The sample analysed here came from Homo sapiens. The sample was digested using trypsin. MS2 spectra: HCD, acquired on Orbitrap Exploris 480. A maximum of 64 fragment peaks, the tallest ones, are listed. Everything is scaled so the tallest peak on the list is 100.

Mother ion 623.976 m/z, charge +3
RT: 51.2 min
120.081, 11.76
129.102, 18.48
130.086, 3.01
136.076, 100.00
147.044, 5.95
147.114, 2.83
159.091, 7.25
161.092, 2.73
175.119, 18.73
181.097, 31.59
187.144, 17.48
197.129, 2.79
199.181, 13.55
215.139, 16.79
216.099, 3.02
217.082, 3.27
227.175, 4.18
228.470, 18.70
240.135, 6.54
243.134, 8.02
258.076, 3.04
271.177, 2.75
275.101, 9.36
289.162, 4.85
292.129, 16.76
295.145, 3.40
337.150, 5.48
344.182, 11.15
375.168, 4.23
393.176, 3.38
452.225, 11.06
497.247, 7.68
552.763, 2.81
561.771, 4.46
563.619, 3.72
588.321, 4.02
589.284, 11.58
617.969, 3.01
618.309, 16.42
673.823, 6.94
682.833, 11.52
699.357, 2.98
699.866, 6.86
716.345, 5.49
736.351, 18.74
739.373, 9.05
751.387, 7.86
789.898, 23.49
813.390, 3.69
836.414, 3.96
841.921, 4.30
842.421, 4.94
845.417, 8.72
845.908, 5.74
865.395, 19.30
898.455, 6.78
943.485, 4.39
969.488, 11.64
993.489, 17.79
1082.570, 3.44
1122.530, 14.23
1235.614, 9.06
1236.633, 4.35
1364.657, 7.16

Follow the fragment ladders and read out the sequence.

The precursor is at m/z 623.976, its charge is 3+, and its neutral mass is 1868.906 Da.

From the C-terminus, the y series, with water plus one proton (19.018) as its origin:
y1 175.119: +156.101 = R
y2 289.162: +114.043 = N
y3 452.225: +163.063 = Y
y4 589.284: +137.059 = H
y5 736.351: +147.067 = F
y6 865.395: +129.044 = E
y7 993.489: +128.094 = K
y8 1122.530: +129.041 = E
y9 1235.614: +113.084 = L/I
y10 1364.657: +129.043 = E
The whole peptide (MH+) lies 505.26 above the last y ion, matching a gap that this step does not resolve

b series read N-terminus first; origin at a proton (1.007):
b2 292.129: +291.122 = a mass that would fit Q + Y
b3 393.176: +101.047 = T

The complement of y 1364.657 lies 113.09 from b 393.176: L/I

Reading, N- to C-terminus: [291.122 Da]TLELEKEFHYNR (unresolved stretches are given as masses). L = Leu or Ile.

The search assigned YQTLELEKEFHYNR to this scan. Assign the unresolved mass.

Gap 291.122 -> YQ (291.122)
The whole peptide comes to 1868.906 Da, against 1868.906 measured.

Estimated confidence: 0.99
Ions assigned: y_1 at 175.119, y_2 at 289.162, y_3 at 452.225, y_4 at 589.284, y_4^2 at 295.145, y_5 at 736.351, y_6 at 865.395, y_7 at 993.489, y_7^2 at 497.247, y_8 at 1122.530, y_8^2 at 561.771, y_9 at 1235.614, y_9^2 at 618.309, y_10 at 1364.657, y_10^2 at 682.833, y_11^2 at 739.373, y_12^2 at 789.898, b_2 at 292.129, b_3 at 393.176, y_8-H2O^2 at 552.763, y_10-H2O^2 at 673.823, y_13-NH3^2 at 845.417, b_2-NH3 at 275.101, b_3-H2O at 375.168, precursor-H2O^3 at 617.969, internal TL-CO at 187.144, internal TL-H2O at 197.129, internal TL at 215.139, internal LE at 243.134, internal TLE at 344.182, imm(F) at 120.081, imm(Y) at 136.076
Probably co-isolated: LITNSEEIAFYNGNKR (3+, m/z 623.65): b_2 at 227.175, y_5 at 588.321, y_6 at 751.387, y_7 at 898.455, y_8 at 969.488, y_9 at 1082.570